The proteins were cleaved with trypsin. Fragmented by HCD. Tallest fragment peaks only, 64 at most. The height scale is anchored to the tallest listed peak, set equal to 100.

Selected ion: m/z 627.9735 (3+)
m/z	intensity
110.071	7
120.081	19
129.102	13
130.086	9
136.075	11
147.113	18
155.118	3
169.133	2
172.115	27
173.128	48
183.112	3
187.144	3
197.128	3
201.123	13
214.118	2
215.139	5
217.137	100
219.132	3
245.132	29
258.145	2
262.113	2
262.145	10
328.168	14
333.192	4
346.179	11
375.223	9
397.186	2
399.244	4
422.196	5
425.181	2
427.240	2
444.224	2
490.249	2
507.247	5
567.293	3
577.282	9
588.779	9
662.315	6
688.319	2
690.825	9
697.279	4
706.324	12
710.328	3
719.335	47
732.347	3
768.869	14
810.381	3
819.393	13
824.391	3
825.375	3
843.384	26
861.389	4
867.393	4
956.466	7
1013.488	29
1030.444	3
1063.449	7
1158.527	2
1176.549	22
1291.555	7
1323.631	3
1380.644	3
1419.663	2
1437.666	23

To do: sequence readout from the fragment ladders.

In neutral form, the 3+ precursor at m/z 627.9735 has a mass of 1880.899 Da.

The y ions, taken from the C-terminus, build up from water plus a proton (19.018):
y1 147.113: +128.095 = K
y3 375.223: +228.110 = possibly D + L/I, or E + V, or M + P
y4 490.249: +115.026 = D
y5 577.282: +87.033 = S
y6 706.324: +129.042 = E
y7 843.384: +137.060 = H
y8 956.466: +113.082 = L/I
y9 1013.488: +57.022 = G
y10 1176.549: +163.061 = Y
y11 1323.631: +147.082 = F
y12 1380.644: +57.013 = G
y13 1437.666: +57.022 = G
Delta mass, final y ion to intact peptide (MH+): 444.24 = residues not identified by this step

Reading from the N-terminal end, the b series starts at a proton (1.007):
b2 245.132: +244.125 = possibly F + P, or L/I + M
b3 346.179: +101.047 = T

Across the two ladders, b 346.179 to the complement of y 1437.666: 99.07 = V

From these steps alone: [244.125 Da]TVGGFYGLHESD[228.110 Da]K. Leu and Ile weigh the same, so both are written L.

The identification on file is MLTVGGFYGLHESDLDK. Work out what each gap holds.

244.125 = ML (calculated 244.125)
228.110 = LD (calculated 228.111)
The peptide's calculated mass is 1880.898 Da.

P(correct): 0.99
Fragment assignments: 110.071: imm(H), 120.081: imm(F), 129.102: y1-H2O, 130.086: y1-NH3, 136.075: imm(Y), 147.113: y1, 173.128: int TV-CO, 183.112: int TV-H2O, 187.144: int LT-CO, 197.128: int LT-H2O, 201.123: int TV, 214.118: int VGG, 215.139: int LT, 217.137: a2, 245.132: b2, 258.145: int TVG, 328.168: b3-H2O, 346.179: b3, 375.223: y3, 422.196: y7++, 425.181: int GGFY, 427.240: b4-H2O, 490.249: y4, 507.247: y9++, 577.282: y5, 588.779: y10++, 662.315: y11++, 688.319: y6-H2O, 690.825: y12++, 706.324: y6, 710.328: y13-H2O++, 719.335: y13++, 768.869: y14++, 810.381: y15-H2O++, 819.393: y15++, 825.375: y7-H2O, 843.384: y7, 956.466: y8, 1013.488: y9, 1176.549: y10, 1323.631: y11, 1380.644: y12, 1419.663: y13-H2O, 1437.666: y13